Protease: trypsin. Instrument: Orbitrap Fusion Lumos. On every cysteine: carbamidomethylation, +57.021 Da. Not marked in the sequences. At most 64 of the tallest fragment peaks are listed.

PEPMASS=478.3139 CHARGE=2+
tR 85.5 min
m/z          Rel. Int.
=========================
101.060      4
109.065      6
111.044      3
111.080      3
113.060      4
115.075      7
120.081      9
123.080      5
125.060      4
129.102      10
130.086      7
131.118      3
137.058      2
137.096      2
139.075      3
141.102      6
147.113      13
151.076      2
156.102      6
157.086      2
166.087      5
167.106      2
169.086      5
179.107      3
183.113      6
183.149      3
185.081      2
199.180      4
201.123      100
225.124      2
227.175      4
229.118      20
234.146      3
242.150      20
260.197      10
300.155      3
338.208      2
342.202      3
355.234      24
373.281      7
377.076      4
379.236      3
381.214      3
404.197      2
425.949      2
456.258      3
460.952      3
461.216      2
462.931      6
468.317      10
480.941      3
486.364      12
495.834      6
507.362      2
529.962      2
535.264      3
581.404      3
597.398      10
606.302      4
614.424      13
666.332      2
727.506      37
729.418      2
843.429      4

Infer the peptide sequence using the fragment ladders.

The neutral mass calculated from the precursor m/z 478.3139 and charge 2+ is 954.613 Da.

y ladder, starting at 19.018 for water plus a proton, read from the C-terminus:
y1 147.113: +128.095 = K
y2 260.197: +113.084 = L/I
y3 373.281: +113.084 = L/I
y4 486.364: +113.083 = L/I
y5 614.424: +128.060 = Q
y6 727.506: +113.082 = L/I
Step from the final y ion to the whole peptide (MH+): 228.11 = maybe D + L/I, or E + V; order not shown

b ions, from the N-terminus, starting at a proton (1.007):
b2 229.118: +228.111 = maybe D + L/I, or E + V, or M + P; order not shown
b3 342.202: +113.084 = L/I

Result: {228.111}LQLLLK, incomplete where a mass is shown. Mass does not tell L from I, so L stands for either.

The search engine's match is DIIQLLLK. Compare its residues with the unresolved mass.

Gap 228.111 -> DI (228.111)
Whole peptide: calculated 954.611 Da, measured 954.613.

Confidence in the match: 99%
Fragment assignments: {"y1-H2O": 129.102, "y1-NH3": 130.086, "y1": 147.113, "internal II-CO": 199.180, "a2": 201.123, "internal II": 227.175, "b2": 229.118, "internal IQ": 242.150, "y2": 260.197, "b3": 342.202, "internal IIQ": 355.234, "y3": 373.281, "internal IIQL": 468.317, "y4": 486.364, "y5-NH3": 597.398, "y5": 614.424, "y6": 727.506}